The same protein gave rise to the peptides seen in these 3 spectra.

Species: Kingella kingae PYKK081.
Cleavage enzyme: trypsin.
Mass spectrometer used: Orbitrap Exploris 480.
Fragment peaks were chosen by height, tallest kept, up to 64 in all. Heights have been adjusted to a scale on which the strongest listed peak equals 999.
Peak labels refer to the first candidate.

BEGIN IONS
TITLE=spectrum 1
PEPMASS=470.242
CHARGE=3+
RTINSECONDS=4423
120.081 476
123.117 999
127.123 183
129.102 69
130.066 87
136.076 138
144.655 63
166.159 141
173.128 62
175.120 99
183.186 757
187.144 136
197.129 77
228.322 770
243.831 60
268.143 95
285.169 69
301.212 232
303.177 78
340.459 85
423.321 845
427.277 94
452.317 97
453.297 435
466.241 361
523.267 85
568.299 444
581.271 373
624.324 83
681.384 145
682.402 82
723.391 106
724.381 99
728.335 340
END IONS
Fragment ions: y1 (175.120) | y3 (303.177) | y4 (466.241) | y5 (581.271) | y6 (728.335) | b2 (285.169) | b4 (568.299) | b5 (681.384) | b2-NH3 (268.143) | imm F (120.081) | imm Y (136.076)
Leading candidate: QRPWIFDYAGR
Confidence: secure

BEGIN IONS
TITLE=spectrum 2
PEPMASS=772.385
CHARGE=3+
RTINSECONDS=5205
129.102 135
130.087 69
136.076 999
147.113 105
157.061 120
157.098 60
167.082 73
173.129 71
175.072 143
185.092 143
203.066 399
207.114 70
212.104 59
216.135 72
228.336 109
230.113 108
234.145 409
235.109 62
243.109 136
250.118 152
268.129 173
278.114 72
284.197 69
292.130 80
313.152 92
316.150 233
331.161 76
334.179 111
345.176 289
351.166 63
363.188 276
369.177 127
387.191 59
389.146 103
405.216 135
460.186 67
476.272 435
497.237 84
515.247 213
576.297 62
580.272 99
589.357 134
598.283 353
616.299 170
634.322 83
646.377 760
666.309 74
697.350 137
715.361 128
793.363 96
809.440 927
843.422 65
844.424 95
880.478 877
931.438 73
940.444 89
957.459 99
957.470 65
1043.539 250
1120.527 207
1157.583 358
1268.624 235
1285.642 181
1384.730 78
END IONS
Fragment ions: y1 (147.113) | y2 (234.145) | y3 (363.188) | y4 (476.272) | y5 (589.357) | y6 (646.377) | y7 (809.440) | y8 (880.478) | y9 (1043.539) | y10 (1157.583) | y11 (1285.642) | b2 (203.066) | b3 (316.150) | b9 (931.438) | y1-H2O (129.102) | y1-NH3 (130.087) | y2-H2O (216.135) | y3-H2O (345.176) | y11-NH3 (1268.624) | y11-H2O(2+) (634.322) | a2 (175.072) | int(PS-CO) (157.098) | int(PS-H2O) (167.082) | int(PS) (185.092) | int(YA-CO) (207.114) | int(TQ-H2O) (212.104) | int(TQ) (230.113) | int(YA) (235.109) | int(QN) (243.109) | int(NY-CO) (250.118) | int(NY) (278.114) | int(GII) (284.197) | int(AYG) (292.130) | int(TTQ-H2O) (313.152) | int(TTQ) (331.161) | int(YGI) (334.179) | int(AYGI) (405.216) | int(PSTTQ) (515.247) | imm Y (136.076)
Leading candidate: SDLPSTTQTVQNYAYGIIESK
Confidence: secure

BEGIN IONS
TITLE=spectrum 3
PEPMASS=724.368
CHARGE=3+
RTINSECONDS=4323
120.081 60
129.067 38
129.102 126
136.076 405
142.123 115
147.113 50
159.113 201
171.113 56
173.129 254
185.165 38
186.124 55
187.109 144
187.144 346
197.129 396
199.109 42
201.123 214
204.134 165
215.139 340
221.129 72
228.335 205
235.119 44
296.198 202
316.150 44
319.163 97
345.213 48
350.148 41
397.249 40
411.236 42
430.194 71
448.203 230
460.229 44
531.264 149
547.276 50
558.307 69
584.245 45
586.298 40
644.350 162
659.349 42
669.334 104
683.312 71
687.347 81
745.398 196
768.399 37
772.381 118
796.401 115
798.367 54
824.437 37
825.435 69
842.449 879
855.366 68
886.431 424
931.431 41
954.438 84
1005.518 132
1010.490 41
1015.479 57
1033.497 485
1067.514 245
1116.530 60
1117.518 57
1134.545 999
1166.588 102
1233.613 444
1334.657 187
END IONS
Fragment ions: y4 (460.229) | y5 (531.264) | y6 (644.350) | y7 (745.398) | y8 (842.449) | y9 (1005.518) | b7 (796.401) | b9 (1010.490) | b10 (1067.514) | b11 (1166.588) | y8-H2O (824.437) | a2 (185.165) | int(PHD) (350.148) | int(PHDYA) (584.245) | int(PHDYAV) (683.312) | imm Y (136.076)
Leading candidate: VLPHDYAVDGVYPTLANNGR
Confidence: secure

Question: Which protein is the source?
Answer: PilC2 (pilC2, B6SE68).